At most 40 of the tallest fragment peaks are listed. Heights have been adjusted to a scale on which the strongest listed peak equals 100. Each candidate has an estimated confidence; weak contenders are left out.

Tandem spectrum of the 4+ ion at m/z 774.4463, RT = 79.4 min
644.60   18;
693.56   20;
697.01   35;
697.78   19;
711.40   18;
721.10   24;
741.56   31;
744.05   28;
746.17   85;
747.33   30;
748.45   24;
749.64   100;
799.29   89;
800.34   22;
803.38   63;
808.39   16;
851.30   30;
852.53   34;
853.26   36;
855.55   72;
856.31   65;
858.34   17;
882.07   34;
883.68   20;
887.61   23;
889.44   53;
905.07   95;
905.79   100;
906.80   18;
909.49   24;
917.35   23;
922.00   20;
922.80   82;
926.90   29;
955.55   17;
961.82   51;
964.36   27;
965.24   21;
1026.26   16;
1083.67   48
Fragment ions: 693.56 b13++, 721.10 y13++, 749.64 y14++, 799.29 y15++ or b15++, 808.39 y23+++ or b23+++, 855.55 y16++, 889.44 y25+++, 905.07 y17++, 909.49 y8-NH3+, 961.82 y18++, 1026.26 y19++
Possible identities:
- DSKVDKASVNEIVLVGGSTRIPRVQKLVS 99%
Molecular formula: C134H236N40O43
Calculated monoisotopic mass: 3093.7510 Da
Error: +1.6 ppm
Intensity explained: 35%
Backbone bonds with an ion: 7 of 28
From protein: Probable heat shock protein ssa2 (ssa2, O59855)
Observed mass: 3093.756 Da
Stretches of unproven order: D1-V4, D5-N10, L14-V15, G17-S29

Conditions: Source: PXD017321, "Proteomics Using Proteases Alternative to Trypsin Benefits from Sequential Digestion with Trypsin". This one is from Schizosaccharomyces pombe OY26. Conditions of this sample: strain: oy26; material: whole cell lysate; extract: in-gel digest with AspN. Digestion of the proteins employed Asp-N. Which instrument and fragmentation? LTQ Orbitrap Elite and CID. MS2 resolution: low (0.5 m/z tolerance).